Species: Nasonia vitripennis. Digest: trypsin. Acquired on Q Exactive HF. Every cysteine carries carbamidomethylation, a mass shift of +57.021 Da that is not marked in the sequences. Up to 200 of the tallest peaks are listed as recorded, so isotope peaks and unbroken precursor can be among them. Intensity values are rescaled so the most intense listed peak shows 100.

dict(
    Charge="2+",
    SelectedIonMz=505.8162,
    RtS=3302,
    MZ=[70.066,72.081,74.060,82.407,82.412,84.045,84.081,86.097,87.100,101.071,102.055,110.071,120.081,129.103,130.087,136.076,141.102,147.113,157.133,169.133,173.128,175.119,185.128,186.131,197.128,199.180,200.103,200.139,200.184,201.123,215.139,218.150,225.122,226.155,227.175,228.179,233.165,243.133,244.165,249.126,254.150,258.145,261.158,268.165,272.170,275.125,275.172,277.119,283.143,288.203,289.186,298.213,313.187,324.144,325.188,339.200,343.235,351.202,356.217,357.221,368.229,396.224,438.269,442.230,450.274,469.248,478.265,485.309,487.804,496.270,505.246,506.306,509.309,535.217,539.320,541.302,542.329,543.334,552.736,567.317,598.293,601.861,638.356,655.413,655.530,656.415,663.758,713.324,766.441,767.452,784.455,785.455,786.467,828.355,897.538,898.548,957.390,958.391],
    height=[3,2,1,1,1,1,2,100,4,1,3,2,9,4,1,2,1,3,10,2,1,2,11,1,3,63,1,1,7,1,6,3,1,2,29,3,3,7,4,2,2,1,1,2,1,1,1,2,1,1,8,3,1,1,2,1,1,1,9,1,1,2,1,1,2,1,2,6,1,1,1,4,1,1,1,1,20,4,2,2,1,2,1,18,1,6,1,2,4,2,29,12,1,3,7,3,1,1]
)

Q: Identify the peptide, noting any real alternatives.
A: ILELGPVAAK [98%]

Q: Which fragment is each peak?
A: y1 (147.113); y2 (218.150); y3 (289.186); y5 (485.309); y6 (542.329); y7 (655.413); y8 (784.455); y9 (897.538); b2 (227.175); b3 (356.217); y1-H2O (129.103); y1-NH3 (130.087); y2-H2O (200.139); y2-NH3 (201.123); y8-H2O (766.441); a2 (199.180); internal-PV-CO (169.133); internal-PV (197.128); internal-LE-CO (215.139); internal-LE-H2O (225.122); internal-LE (243.133); internal-GPV (254.150); internal-LGP (268.165); internal-GPVA (325.188); internal-PVAA (339.200); imm. P (70.066); imm. V (72.081); imm. E-H2O (84.045); imm. K-NH3 (84.081); imm. L/I (86.097); imm. E (102.055); imm. L/I isotope (87.100); a2 isotope (200.184); b2 isotope (228.179); b3 isotope (357.221); y6 isotope (543.334); y7 isotope (656.415); y8 isotope (785.455); y9 isotope (898.548)

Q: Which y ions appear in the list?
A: y1, y2, y3, y5, y6, y7, y8 and y9.

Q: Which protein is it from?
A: Ankyrin-2-like (A0A7M7Q4G2), residues 1111 to 1120; the same sequence is also encoded elsewhere (other genes: 30).